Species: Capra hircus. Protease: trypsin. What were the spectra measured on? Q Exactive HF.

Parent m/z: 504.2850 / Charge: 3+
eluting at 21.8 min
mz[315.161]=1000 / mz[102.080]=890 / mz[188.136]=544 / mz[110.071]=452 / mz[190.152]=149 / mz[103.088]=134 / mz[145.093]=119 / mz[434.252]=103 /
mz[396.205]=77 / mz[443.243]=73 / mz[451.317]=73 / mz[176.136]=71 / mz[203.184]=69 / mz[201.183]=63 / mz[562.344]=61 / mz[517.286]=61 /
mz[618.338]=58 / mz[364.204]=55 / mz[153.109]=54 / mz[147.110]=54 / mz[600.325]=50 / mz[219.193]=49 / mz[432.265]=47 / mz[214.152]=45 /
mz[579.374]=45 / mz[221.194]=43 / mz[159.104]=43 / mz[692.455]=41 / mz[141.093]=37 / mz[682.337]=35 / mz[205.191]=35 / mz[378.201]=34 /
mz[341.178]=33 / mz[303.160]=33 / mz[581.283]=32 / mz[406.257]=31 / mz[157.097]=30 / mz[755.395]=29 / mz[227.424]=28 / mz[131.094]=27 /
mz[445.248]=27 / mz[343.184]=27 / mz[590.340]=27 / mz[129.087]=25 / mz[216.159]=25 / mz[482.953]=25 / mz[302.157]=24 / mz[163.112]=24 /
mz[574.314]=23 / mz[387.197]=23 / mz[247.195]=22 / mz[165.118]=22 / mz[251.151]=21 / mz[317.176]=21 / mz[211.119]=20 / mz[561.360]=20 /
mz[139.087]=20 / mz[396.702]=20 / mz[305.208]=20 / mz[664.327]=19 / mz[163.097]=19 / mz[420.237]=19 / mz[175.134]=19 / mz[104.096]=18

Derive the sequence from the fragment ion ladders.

Neutral mass 1509.833 Da (precursor m/z 504.2850, 3+).

y ladder, starting at 19.018 for water plus a proton, read from the C-terminus:
y1 451.317: +432.299 = K(+304.21)
y2 579.374: +128.057 = Q
y3 692.455: +113.081 = L/I
Remainder from the last y ion to MH+: 818.39 = an open gap

Here is the b series, read from the N-terminus and starting from a proton (1.007):
b1 434.252: +433.245 = E with the terminal +304.21
b2 581.283: +147.031 = M(+15.99)
b3 682.337: +101.054 = T

Between the cleavages of b 682.337 and y 692.455, by the precursor mass: 137.06 = H

With a calculated mass of 1509.843 Da, (itraq8)-EM(ox)THLQK(itraq8) is the matched peptide. Note that the steps do not separate L from I.

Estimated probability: 0.99
Annotated peaks: 110.071 (Imm-H), 305.208 (whole tag), 406.257 (a1), 434.252 (b1), 451.317 (y1), 482.953 (prec-CH4SO(3+)), 517.286 (b2-CH4SO), 561.360 (y2-H2O), 562.344 (y2-NH3), 579.374 (y2), 581.283 (b2), 618.338 (b3-CH4SO), 664.327 (b3-H2O), 682.337 (b3), 692.455 (y3), 755.395 (b4-CH4SO)